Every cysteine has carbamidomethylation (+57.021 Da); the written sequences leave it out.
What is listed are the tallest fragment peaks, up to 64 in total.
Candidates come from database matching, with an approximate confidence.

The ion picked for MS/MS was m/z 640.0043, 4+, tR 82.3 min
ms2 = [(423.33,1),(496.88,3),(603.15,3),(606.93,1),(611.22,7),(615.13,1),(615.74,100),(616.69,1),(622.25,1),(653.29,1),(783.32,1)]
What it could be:
1. FGIHVYQFPECDS(ph)DEDEDFK | 55%
2. none of these | 45%
Precursor neutral mass: 2555.988 Da
Labelled peaks: 496.88: b8++ | 615.74: precursor-H3PO4++++

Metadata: The biological material was derived from Mus musculus. Conditions of this sample: material: hippocampus; time: 9 months of age; extract: TiO2-enriched phosphopeptides. The proteins were cleaved with trypsin. Acquired on LTQ Orbitrap Elite with CID. Fragment tolerance: 0.5 m/z.